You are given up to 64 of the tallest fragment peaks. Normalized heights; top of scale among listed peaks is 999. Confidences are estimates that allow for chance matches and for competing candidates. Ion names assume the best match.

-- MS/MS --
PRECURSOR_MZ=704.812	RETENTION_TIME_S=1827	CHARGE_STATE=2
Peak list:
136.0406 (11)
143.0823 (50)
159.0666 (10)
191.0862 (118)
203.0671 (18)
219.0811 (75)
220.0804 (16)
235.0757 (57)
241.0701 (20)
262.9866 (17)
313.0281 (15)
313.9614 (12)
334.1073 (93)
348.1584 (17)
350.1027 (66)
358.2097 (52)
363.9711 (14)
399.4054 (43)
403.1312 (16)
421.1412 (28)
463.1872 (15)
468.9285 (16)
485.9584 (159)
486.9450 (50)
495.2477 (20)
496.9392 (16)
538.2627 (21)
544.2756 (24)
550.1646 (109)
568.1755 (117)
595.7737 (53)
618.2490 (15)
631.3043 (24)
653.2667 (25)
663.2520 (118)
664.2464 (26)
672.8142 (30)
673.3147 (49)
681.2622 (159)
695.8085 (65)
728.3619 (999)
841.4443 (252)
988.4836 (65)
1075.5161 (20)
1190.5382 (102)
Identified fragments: 358.21 [y4], 544.28 [y6], 631.30 [y7], 728.36 [y8], 841.44 [y9], 988.48 [y10], 1075.52 [y11], 538.26 [y11^2+], 1190.54 [y12], 595.77 [y12^2+], 219.08 [b2], 334.11 [b3], 421.14 [b4], 568.18 [b5], 681.26 [b6], 403.13 [b4-H2O], 550.16 [b5-H2O], 663.25 [b6-H2O], 191.09 [a2], 653.27 [a6], 672.81 [p-CH4SO^2+], 695.81 [p-H2O^2+], 203.07 [internal-DS], 235.08 [internal-SM(+15.99)], 348.16 [internal-SM(+15.99)L], 350.10 [internal-DSM(+15.99)], 463.19 [internal-DSM(+15.99)L]
Best match: SMDSM(+15.99)LPSGEGGPK
Certainty: 99%
Lower-ranked matches: none
Matched intensity: 83% | Backbone bonds with an ion: 8 of 13 | Species: Homo sapiens | Order not fixed by the main ion series: S1-M2, G9-E10, G11-K14

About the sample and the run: Taxonomy: Homo sapiens. The fragmentation method was HCD.